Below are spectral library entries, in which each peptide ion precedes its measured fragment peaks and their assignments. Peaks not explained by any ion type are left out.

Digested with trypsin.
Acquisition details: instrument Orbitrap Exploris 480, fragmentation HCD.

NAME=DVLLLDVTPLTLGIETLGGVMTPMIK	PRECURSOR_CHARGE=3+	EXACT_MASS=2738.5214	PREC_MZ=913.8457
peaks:
129.102 27 <y1-H2O>
147.112 22 <y1>
171.113 15 <internal-LG>
187.106 20 <a2>
187.143 9 <internal-LT-CO>
199.180 11 <internal-LL-CO>
201.123 10 <internal-VT>
211.143 12 <internal-PL>
215.101 50 <b2>
215.138 11 <internal-LT>
227.174 16 <internal-LL>
228.133 10 <internal-LGG>
260.196 12 <y2>
312.190 15 <internal-TPL>
328.185 100 <b3>
441.268 48 <b4>
455.285 10 <internal-LLLD>
488.288 69 <y4>
554.347 15 <b5>
589.339 9 <y5>
669.369 9 <b6>
720.370 15 <y6>
876.469 22 <y8>
915.463 25 <y9-H2O>
933.483 62 <y9>
1046.559 14 <y10>
1147.607 15 <y11>
1276.678 16 <y12>
1446.765 13 <y14>
1447.765 14 <y14 M+1>
END
Posterior probability: 0.99

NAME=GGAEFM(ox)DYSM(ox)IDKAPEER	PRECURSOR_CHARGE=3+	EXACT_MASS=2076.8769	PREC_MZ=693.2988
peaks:
120.080 83 <immonium F>
136.075 100 <immonium Y>
173.091 20 <internal-AE-CO>
175.118 55 <y1>
186.086 46 <b3>
200.137 22 <internal-KA>
201.086 23 <internal-AE>
304.159 43 <y2>
315.127 18 <b4>
530.253 77 <y4>
601.292 54 <y5>
729.385 42 <y6>
735.331 19 <y12++>
844.411 50 <y7>
957.493 22 <y8>
END
Posterior probability: 0.99

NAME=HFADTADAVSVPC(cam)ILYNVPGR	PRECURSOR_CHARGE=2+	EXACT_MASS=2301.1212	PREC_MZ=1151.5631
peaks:
110.071 43 <immonium H>
120.080 17 <immonium F>
136.075 10 <immonium Y>
175.118 11 <y1>
257.138 34 <a2>
285.133 51 <b2>
329.192 35 <y3>
338.159 16 <b3-H2O>
356.169 11 <b3>
471.198 17 <b4>
572.245 9 <b5>
705.359 10 <y6>
758.302 21 <b7>
829.346 19 <b8>
928.410 31 <b9>
997.434 11 <b10-H2O>
1015.438 12 <b10>
1096.507 15 <b11-H2O>
1114.510 19 <b11>
1142.554 11 <p-H2O++>
1188.613 100 <y10>
1287.674 13 <y11>
1374.717 42 <y12>
1473.777 16 <y13>
1544.819 29 <y14>
1659.830 12 <y15>
1730.865 11 <y16>
1831.901 12 <y17>
1946.933 11 <y18>
2017.998 23 <y19>
END
Posterior probability: 0.99

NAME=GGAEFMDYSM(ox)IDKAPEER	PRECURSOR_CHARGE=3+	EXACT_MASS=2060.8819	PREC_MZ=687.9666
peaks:
120.080 81 <immonium F>
136.075 100 <immonium Y>
175.118 64 <y1>
186.087 82 <b3>
200.138 40 <internal-KA>
201.087 44 <internal-AE>
304.160 36 <y2>
315.127 32 <b4>
601.290 44 <y5>
703.326 24 <y12-CH4SO++>
729.384 43 <y6>
735.329 29 <y12++>
768.851 31 <y13-CH4SO++>
800.846 35 <y13++>
842.383 28 <y14-CH4SO++>
844.411 58 <y7>
874.373 26 <y14++>
957.497 34 <y8>
END
Posterior probability: 0.95
Alternatives: GGAEFM(ox)DYSMIDKAPEER (confidence 0.05)